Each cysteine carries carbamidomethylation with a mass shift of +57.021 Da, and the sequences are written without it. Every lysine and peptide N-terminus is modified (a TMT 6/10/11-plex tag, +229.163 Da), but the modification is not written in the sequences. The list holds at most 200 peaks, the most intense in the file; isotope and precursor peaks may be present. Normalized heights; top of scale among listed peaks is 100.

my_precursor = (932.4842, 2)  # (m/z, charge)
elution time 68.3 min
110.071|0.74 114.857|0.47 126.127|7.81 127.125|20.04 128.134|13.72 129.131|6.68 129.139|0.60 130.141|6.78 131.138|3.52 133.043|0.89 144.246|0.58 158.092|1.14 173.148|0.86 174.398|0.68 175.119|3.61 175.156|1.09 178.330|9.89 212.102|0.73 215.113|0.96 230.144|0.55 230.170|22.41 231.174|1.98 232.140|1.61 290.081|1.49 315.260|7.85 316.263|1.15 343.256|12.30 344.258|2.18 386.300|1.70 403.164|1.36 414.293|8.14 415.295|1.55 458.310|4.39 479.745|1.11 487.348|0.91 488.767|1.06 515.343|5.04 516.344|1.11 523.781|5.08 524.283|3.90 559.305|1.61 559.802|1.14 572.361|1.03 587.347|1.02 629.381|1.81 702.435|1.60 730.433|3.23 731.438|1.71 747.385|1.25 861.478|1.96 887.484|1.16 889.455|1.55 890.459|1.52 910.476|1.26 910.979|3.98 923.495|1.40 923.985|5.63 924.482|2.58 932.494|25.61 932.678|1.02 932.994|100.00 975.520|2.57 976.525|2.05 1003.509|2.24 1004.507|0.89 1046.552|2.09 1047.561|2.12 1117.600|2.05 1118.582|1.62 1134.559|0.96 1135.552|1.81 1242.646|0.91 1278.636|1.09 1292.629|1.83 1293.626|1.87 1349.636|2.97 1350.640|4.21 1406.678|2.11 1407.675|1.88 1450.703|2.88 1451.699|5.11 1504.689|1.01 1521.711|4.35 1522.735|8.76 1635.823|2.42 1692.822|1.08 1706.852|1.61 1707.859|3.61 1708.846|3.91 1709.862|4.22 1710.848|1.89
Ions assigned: 175.119 y1, 232.140 y2, 458.310 y4, 587.347 y5, 747.385 y6, 889.455 y8, 1003.509 y9, 1134.559 y10, 1292.629 y12, 1349.636 y13, 1450.703 y14, 1521.711 y15, 343.256 b1, 414.293 b2, 515.343 b3, 572.361 b4, 629.381 b5, 730.433 b6, 861.478 b7, 975.520 b8, 1046.552 b9, 1117.600 b10, 1406.678 b12, 158.092 y1-NH3, 215.113 y2-NH3, 1504.689 y15-NH3, 315.260 a1, 386.300 a2, 487.348 a3, 702.435 a6, 923.495 p-H2O++, 923.985 p-NH3++, 932.494 p++, 290.081 int CE, 403.164 int CEL, 133.043 imm(C(cam)), 230.170 whole tag, 126.127 reporter, 127.125 reporter, 128.134 reporter, 129.131 reporter, 129.139 reporter, 130.141 reporter, 131.138 reporter, 231.174 whole tag isotope, 316.263 a1 isotope, 344.258 b1 isotope, 415.295 b2 isotope, 516.344 b3 isotope, 731.438 b6 isotope, 890.459 y8 isotope, 924.482 p-NH3++ isotope, 976.525 b8 isotope, 1004.507 y9 isotope, 1047.561 b9 isotope, 1293.626 y12 isotope, 1350.640 y13 isotope, 1407.675 b12 isotope
Proposed sequence: LATGGTMNAACELLGR
Est. probability: 99%
Monoisotopic mass: 1862.9545 Da; Cleavages seen: 14 of 15; Source protein: Adenine phosphoribosyltransferase (APRT, P07741); Protein positions: 130-145; Residues the ladder does not order: none

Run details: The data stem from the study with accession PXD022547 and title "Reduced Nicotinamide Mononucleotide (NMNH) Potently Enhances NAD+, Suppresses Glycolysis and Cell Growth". Taxonomy: Homo sapiens. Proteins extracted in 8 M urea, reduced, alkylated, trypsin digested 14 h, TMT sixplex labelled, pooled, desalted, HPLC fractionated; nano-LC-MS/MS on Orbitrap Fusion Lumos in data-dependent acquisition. Protein digestion was performed with trypsin. Instrument used: Orbitrap Fusion Lumos. Fragmentation used: HCD.